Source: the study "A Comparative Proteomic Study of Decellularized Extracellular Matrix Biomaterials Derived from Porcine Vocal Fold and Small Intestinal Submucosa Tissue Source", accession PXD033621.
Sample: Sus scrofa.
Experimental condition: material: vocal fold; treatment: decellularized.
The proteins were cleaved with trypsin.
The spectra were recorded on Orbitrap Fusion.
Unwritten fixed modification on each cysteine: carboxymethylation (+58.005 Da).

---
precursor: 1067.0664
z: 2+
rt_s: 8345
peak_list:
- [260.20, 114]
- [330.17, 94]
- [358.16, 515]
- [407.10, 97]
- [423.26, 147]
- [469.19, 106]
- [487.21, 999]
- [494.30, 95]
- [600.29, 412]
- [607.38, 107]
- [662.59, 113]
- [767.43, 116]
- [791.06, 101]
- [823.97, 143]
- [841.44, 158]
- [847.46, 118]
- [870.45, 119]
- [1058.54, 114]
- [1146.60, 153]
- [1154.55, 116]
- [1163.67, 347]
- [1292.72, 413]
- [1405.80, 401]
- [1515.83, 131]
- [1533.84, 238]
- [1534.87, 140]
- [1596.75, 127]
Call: [+27.9949]-TDLELQIEGLKEELAYLK
Match probability: 90%
Modifications: formylation on the N-terminus
Elemental formula: C96H157N21O33
Precursor mass error: -3.3 ppm
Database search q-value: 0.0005
Neutral mass: 2132.118 Da
Residues the ladder does not order: T1-L3, G9-L14, L17-K18
Fragment ions: 260.20 y2, 330.17 a3, 358.16 b3, 423.26 y3, 469.19 b4-18, 487.21 b4, 494.30 y4, 600.29 b5, 767.43 y13^2+, 823.97 y14^2+, 841.44 b7, 847.46 y7-18, 1163.67 y10, 1292.72 y11, 1405.80 y12, 1515.83 y13-18, 1533.84 y13